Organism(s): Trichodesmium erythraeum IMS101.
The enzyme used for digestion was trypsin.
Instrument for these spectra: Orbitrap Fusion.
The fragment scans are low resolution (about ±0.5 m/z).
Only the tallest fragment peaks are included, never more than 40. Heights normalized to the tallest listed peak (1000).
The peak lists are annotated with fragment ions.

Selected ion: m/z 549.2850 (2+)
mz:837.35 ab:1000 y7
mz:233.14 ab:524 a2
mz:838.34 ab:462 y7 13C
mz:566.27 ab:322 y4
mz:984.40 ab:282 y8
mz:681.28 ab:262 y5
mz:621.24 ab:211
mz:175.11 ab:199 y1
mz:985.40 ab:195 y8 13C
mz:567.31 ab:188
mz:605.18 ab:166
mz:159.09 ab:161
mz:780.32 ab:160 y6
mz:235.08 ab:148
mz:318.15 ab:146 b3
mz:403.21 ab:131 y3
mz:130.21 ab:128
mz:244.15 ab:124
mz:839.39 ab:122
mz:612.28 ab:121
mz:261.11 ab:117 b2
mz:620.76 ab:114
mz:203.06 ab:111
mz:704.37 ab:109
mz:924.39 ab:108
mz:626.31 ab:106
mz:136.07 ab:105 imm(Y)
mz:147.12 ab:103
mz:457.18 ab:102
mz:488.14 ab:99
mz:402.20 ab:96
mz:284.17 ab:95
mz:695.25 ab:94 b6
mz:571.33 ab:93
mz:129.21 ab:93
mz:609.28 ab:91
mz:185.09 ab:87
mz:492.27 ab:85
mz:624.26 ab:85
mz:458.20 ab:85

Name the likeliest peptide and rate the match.
IFGVDYIDR
Confidence in the match: 99%
Next best: none in contention

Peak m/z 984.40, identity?
m/z: 984.40 | Ion: y8 | Description: the last 8 residues (FGVDYIDR), charge 1+

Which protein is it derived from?
N-acetylglucosamine 6-phosphate deacetylase (Tery_4474, Q10WB3), residues 388 to 396.

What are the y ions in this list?
y1, y3, y4, y5, y6, y7 and y8.